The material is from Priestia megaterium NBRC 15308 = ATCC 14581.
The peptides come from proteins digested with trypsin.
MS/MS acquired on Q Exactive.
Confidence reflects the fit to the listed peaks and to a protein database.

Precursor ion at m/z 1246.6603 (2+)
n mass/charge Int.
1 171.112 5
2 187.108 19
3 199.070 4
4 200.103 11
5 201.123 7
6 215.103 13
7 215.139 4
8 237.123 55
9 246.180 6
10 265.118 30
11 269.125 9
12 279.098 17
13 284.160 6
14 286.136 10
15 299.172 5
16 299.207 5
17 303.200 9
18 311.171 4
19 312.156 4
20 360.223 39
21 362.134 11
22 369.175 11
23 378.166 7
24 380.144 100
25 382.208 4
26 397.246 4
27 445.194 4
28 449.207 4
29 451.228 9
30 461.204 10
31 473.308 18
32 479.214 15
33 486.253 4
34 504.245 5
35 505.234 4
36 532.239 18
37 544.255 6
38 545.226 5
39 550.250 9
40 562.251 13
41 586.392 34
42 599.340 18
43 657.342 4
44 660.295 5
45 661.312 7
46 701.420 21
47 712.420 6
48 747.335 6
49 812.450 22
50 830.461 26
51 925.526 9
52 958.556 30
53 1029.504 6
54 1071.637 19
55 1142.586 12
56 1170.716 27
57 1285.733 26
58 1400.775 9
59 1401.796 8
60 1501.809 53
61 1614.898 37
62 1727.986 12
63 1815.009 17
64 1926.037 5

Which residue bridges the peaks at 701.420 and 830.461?
Observed 129.041, residue mass 129.043, matched to glutamate (E).

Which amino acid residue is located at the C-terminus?
K, lysine.

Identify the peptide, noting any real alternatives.
1. TYDVAQSLLTDDVLKEDLLGGVK 0.99

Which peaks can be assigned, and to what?
171.112: internal-VA, 187.108: internal-DV-28, 200.103: internal-AQ, 201.123: internal-SL, 215.103: internal-DV, 215.139: internal-LT, 237.123: a2, 246.180: y2, 265.118: b2, 279.098: internal-YD, 299.172: internal-VAQ, 303.200: y3, 360.223: y4, 362.134: b3-18, 378.166: internal-YDV, 380.144: b3, 445.194: internal-LTDD, 461.204: b4-18, 473.308: y5, 479.214: b4, 486.253: internal-LKED, 532.239: b5-18, 550.250: b5, 586.392: y6, 660.295: b6-18, 701.420: y7, 747.335: b7-18, 812.450: y8-18, 830.461: y8, 958.556: y9, 1071.637: y10, 1170.716: y11, 1285.733: y12, 1501.809: y14, 1614.898: y15, 1727.986: y16, 1815.009: y17, 1926.037: y18-17

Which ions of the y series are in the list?
y2, y3, y4, y5, y6, y7, y8, y9, y10, y11, y12, y14, y15, y16 and y17.

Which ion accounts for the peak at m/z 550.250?
m/z 550.250 is b5: the first 5 residues (TYDVA), charge 1+.

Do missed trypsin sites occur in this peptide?
Cleavage did not occur after K15; the total is 1.

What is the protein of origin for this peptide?
DUF1641 domain-containing protein (BG04_5086, A0A0B6ALY1), residues 63 to 85.